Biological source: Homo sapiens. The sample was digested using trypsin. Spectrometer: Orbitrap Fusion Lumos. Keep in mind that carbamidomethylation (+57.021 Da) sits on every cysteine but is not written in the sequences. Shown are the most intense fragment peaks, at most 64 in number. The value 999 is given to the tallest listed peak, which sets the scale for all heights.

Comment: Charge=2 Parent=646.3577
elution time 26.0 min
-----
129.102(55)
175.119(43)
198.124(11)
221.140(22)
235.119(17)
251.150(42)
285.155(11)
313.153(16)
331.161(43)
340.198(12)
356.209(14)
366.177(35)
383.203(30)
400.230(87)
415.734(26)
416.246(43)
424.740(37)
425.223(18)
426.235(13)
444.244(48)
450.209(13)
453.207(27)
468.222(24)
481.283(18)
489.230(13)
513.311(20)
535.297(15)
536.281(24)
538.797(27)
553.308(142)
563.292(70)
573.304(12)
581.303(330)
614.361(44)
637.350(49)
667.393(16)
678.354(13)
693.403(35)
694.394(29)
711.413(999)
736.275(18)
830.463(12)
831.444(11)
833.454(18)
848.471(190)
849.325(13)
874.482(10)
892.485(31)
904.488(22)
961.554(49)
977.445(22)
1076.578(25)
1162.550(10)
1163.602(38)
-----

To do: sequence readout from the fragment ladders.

The precursor has m/z 646.3577 and charge 2+, which gives a neutral mass of 1290.701 Da.

y ladder (C-terminus first), start = water + proton (19.018):
y1 175.119: +156.101 = R
y ion 400.230: +225.111 = a mass that would fit P + Q
y ion 513.311: +113.081 = L/I
y ion 614.361: +101.050 = T
y ion 711.413: +97.052 = P
y ion 848.471: +137.058 = H
y ion 961.554: +113.083 = L/I
y ion 1076.578: +115.024 = D
y ion 1163.602: +87.024 = S
What remains between the final y ion and the whole peptide (MH+)? 128.11 = K

b ions in order from the N-terminus, measured from a proton (1.007):
b ion 331.161: +330.154 = a gap that this step does not resolve
b ion 444.244: +113.083 = L/I
b ion 581.303: +137.059 = H
b ion 678.354: +97.051 = P
b ion 892.485: +214.131 = a mass that would fit L/I + T

Reading, N- to C-terminus: KSDLHPTL[gap 225.111]R (unresolved stretches are given as masses). L stands for leucine or isoleucine, which have the same mass.

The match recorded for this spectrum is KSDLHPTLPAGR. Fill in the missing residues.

225.111 Da is PAG, whose residues add up to 225.111.
Its calculated mass is 1290.704 Da, and the precursor gives 1290.701.

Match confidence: very strong
Matched peaks:
y1: 175.119
y4: 400.230
y5: 513.311
y6: 614.361
y7: 711.413
y7++: 356.209
y8: 848.471
y8++: 424.740
y9: 961.554
y9++: 481.283
y10: 1076.578
y10++: 538.797
y11: 1163.602
b3: 331.161
b4: 444.244
b5: 581.303
b6: 678.354
b8: 892.485
y4-NH3: 383.203
y7-H2O: 693.403
y7-NH3: 694.394
y8-H2O: 830.463
y8-NH3: 831.444
y8-H2O++: 415.734
y11-H2O++: 573.304
b2-H2O: 198.124
b3-H2O: 313.153
b4-H2O: 426.235
b5-H2O: 563.292
b8-H2O: 874.482
a4: 416.246
a5: 553.308
precursor-H2O++: 637.350
HP internal: 235.119
LH internal: 251.150
DLH internal: 366.177
SDLH internal: 453.207